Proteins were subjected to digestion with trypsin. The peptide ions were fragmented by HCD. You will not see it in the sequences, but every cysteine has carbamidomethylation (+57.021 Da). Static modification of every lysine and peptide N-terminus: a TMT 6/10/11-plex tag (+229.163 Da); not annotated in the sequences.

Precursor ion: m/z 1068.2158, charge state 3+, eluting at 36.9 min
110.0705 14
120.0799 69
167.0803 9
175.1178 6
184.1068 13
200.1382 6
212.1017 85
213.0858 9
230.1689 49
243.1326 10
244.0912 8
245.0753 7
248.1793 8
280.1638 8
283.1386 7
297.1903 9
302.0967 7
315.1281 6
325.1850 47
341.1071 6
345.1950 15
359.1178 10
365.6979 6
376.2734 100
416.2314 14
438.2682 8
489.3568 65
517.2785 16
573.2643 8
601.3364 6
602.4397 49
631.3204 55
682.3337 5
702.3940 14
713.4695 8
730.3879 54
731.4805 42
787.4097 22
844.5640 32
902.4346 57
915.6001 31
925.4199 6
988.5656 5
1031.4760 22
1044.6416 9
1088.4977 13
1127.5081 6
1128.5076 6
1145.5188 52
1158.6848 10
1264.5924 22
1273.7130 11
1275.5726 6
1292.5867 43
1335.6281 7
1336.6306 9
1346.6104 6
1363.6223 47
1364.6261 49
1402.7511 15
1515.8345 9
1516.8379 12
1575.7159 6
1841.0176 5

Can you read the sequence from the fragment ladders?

The neutral mass is 3201.626 Da for the 3+ precursor at m/z 1068.2158.

y fragments, read from the C-terminus, starting with one water and one proton (19.018):
y1 376.2734: +357.2556 = K(+229.16)
y2 489.3568: +113.0834 = L/I
y3 602.4397: +113.0829 = L/I
y4 731.4805: +129.0408 = E
y5 844.5640: +113.0835 = L/I
y6 915.6001: +71.0361 = A
y7 1044.6416: +129.0415 = E
y8 1158.6848: +114.0432 = N
y9 1273.7130: +115.0282 = a gap consistent with D
y10 1402.7511: +129.0381 = E
y11 1515.8345: +113.0834 = L/I
Gap from the last y ion to MH+: 1686.80 = a gap of unknown composition

The b series is read from the N-terminus and starts from a proton (1.007):
b1 345.1950: +344.1877 = D with the terminal +229.16
b2 416.2314: +71.0364 = A
b3 517.2785: +101.0471 = T
b4 631.3204: +114.0419 = N
b5 730.3879: +99.0675 = V
b6 787.4097: +57.0218 = G
b7 902.4346: +115.0249 = D
b8 1031.4760: +129.0414 = E
b9 1088.4977: +57.0217 = G
b10 1145.5188: +57.0211 = G
b11 1292.5867: +147.0679 = F
b12 1363.6223: +71.0356 = A

b 1363.6223 plus y 1515.8345 differs from the neutral mass plus two protons by 324.18 = a gap of unknown composition

Partial sequence: DATNVGDEGGFA<324.18>LE<115.0282>NEALELLK. Read L as L or I.

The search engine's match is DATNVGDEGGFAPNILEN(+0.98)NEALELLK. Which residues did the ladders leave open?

324.18: PNI, 324.180 by calculation
115.0282: N(+0.98), 115.027 by calculation
Its calculated mass is 3201.645 Da, and the precursor gives 3201.626.

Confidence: 85%
Could also be: DATNVGDEGGFAPNILENN(+0.98)EALELLK, 10%
Identified fragments for the leading candidate: imm F = 120.0799, internal PN-CO = 184.1068, internal PN = 212.1017, cleaved tag = 230.1689, internal LE = 243.1326, internal NE = 244.0912, internal DE = 245.0753, internal APN = 283.1386, internal GDE = 302.0967, internal NEA = 315.1281, internal PNI = 325.1850, internal EN(+0.98)N-H2O = 341.1071, b(1) = 345.1950, internal EN(+0.98)N = 359.1178, y(1) = 376.2734, b(2) = 416.2314, internal PNIL = 438.2682, y(2) = 489.3568, b(3) = 517.2785, y(3) = 602.4397, b(4) = 631.3204, internal PNILEN(+0.98) = 682.3337, a(5) = 702.3940, y(4)-H2O = 713.4695, b(5) = 730.3879, y(4) = 731.4805, b(6) = 787.4097, y(5) = 844.5640, b(7) = 902.4346, y(6) = 915.6001, b(8) = 1031.4760, y(7) = 1044.6416, b(9) = 1088.4977, b(10)-H2O = 1127.5081, b(10)-H2O 13C = 1128.5076, b(10) = 1145.5188, y(8) = 1158.6848, a(11) = 1264.5924, y(9) = 1273.7130, b(11) = 1292.5867, a(12) = 1335.6281, a(12) 13C = 1336.6306, b(12) = 1363.6223, b(12) 13C = 1364.6261, y(10) = 1402.7511, y(11) = 1515.8345, y(11) 13C = 1516.8379